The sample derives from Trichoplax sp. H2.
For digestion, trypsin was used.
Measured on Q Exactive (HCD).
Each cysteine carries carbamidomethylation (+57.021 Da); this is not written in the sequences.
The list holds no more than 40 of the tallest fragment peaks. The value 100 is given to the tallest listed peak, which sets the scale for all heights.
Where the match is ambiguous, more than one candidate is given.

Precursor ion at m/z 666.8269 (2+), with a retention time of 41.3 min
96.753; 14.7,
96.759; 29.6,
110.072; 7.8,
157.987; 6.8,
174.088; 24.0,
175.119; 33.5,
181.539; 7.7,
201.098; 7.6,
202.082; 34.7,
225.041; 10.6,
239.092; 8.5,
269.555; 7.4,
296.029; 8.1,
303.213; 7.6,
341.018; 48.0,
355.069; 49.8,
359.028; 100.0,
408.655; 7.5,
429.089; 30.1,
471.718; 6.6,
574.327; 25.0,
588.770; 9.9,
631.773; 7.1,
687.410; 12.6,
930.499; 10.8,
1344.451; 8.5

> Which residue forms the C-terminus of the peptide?
That is arginine (R).

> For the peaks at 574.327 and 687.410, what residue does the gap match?
The spacing comes out at 113.083. That corresponds to leucine or isoleucine (L/I), residue mass 113.084.

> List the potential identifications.
NSNSNEIGDVKR
Certainty: confident

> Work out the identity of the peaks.
174.088 [a2+], 175.119 [y1+], 202.082 [b2+], 303.213 [y2+], 574.327 [y5+], 687.410 [y6+], 930.499 [y8+]

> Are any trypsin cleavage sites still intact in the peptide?
1 left uncut: after K11.

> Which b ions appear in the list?
b2.